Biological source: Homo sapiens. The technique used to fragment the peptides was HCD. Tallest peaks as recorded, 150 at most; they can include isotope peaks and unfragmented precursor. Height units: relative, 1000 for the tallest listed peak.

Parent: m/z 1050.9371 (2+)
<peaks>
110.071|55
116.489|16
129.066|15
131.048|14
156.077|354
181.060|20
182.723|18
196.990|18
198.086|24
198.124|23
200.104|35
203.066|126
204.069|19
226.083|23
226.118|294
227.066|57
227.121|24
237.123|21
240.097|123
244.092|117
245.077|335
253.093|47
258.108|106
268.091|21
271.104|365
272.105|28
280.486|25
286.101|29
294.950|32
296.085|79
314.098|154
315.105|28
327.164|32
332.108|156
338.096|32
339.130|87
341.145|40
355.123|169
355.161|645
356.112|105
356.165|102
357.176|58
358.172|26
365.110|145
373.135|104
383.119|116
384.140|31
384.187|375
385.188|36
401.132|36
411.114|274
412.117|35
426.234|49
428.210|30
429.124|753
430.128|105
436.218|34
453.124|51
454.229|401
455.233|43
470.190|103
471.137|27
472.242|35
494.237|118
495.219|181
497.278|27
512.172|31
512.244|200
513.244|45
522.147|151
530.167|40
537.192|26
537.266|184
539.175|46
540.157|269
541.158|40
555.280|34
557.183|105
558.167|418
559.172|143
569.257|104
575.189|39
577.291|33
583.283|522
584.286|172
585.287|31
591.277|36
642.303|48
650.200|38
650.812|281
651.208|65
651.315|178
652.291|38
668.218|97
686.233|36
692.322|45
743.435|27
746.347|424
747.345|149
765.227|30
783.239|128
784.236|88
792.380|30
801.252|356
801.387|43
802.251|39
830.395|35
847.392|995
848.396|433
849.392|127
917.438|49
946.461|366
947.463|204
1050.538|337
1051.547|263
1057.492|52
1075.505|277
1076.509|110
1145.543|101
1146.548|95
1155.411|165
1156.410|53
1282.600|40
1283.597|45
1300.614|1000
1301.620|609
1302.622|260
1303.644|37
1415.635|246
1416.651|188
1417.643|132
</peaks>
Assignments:
y1 +H	156.077
y2 +D	271.104
y3 +L	384.187
y4 +Q	512.244
y5 +A	583.283
y6 +Y	746.347
y7 +T	847.392
y8 +V	946.461
y9 +E	1075.505
y11 +PQ	1300.614
y11^2	650.812
y12 +D	1415.635
b2 +(pyro)-QD	227.066
b3 +S	314.098
b4 +D	429.124
b5 +E	558.167
b7 +QD	801.252
b10 +PQE	1155.411
y2-18	253.093
y4-18	494.237
y4-17	495.219
y9-18	1057.492
y11-18	1282.600
y11-17	1283.597
y11-17^2	642.303
b3-18	296.085
b4-18	411.114
b5-18	540.157
b6-18	668.218
b7-18	783.239
a3	286.101
a4	401.132
internal PQ-28	198.124
internal AQ	200.104
internal DS	203.066
internal PQ	226.118
internal EQ-18	240.097
internal QD	244.092
internal DE	245.077
internal EQ	258.108
internal SDE	332.108
internal QDP	341.145
internal DEQ-18	355.123
internal PQE	355.161
internal QEV	357.176
internal DEQ	373.135
internal AQLD	428.210
internal PQEV	454.229
internal EQDP	470.190
internal PQEVT	555.280
immonium H	110.071
internal DS isotope	204.069
internal PQ isotope	227.121
y2 isotope	272.105
internal PQE isotope	356.165
y3 isotope	385.188
b4-18 isotope	412.117
b4 isotope	430.128
internal PQEV isotope	455.233
y4 isotope	513.244
b5-18 isotope	541.158
b5 isotope	559.172
y5 isotope	584.286
y5 2nd isotope	585.287
y11^2 isotope	651.315
y6 isotope	747.345
b7-18 isotope	784.236
b7 isotope	802.251
y7 isotope	848.396
y7 2nd isotope	849.392
y8 isotope	947.463
y9 isotope	1076.509
b10 isotope	1156.410
y11 isotope	1301.620
y11 2nd isotope	1302.622
y12 isotope	1416.651
y12 2nd isotope	1417.643
Suggested sequence: (pyro)-QDSDEQDPQEVTYAQLDH (confidence 99%)
Elemental formula: C87H125N23O38; Mass error: +1.9 ppm; Intensity explained: 83%; From protein: Killer cell immunoglobulin-like receptor 3DL2 (KIR3DL2, P43630); Residues: 386-403; Species: Homo sapiens; Neutral mass: 2099.860 Da